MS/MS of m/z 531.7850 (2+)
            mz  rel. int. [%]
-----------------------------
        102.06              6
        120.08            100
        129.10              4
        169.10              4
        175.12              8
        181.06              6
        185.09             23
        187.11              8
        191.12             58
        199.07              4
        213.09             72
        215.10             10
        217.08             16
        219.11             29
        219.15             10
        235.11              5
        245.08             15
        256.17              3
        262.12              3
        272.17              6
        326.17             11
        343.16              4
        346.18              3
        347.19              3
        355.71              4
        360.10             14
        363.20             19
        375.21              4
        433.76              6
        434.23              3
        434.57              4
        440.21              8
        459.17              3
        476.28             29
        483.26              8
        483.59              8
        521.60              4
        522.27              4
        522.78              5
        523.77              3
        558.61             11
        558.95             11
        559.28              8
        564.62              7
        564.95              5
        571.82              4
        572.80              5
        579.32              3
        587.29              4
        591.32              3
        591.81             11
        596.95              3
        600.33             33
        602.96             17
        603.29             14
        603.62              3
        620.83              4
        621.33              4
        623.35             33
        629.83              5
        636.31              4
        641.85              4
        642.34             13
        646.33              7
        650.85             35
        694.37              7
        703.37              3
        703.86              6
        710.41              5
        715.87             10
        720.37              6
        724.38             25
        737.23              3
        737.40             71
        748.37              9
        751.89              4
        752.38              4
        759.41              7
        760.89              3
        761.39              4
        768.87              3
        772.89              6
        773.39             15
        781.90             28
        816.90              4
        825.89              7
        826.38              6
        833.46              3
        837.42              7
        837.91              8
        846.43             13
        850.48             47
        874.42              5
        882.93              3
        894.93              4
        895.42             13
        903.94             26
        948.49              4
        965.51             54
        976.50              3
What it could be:
1. PDINFISTR [99%]
Molecular formula: C47H75N13O15 | Theoretical neutral mass: 1061.5506 Da | Error: +4.6 ppm | Source protein: Prevent-host-death family protein (SAMN02745219_00748, A0A1M6CT38) | Observed mass: 1061.555 Da | Order not shown by the fragments: S7-T8
Peak identities: 175.12 [y1], 363.20 [y3], 476.28 [y4], 623.35 [y5], 737.40 [y6], 850.48 [y7], 965.51 [y8], 483.26 [y8 2+], 213.09 [b2], 326.17 [b3], 440.21 [b4], 587.29 [b5], 346.18 [y3-NH3], 720.37 [y6-NH3], 833.46 [y7-NH3], 948.49 [y8-NH3], 185.09 [a2], 522.78 [precursor-H2O 2+], 262.12 [internal-NF], 343.16 [internal-DIN], 375.21 [internal-INF], 120.08 [immonium F]

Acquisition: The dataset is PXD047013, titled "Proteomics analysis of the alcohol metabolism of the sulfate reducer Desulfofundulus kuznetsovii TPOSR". Species: Desulfofundulus sp. TPOSR. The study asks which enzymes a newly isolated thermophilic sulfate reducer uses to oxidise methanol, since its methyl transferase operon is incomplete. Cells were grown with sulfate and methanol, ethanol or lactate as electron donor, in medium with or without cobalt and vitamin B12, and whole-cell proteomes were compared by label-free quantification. Sample details: strain: TPOSR (DSM 110707); genome: GCF_011393055.1; material: cells; treatment: lactate (20 mM) as electron donor; time: mid-exponential phase. Digest: trypsin. The spectra come from Orbitrap Exploris 480, and fragmentation was by HCD.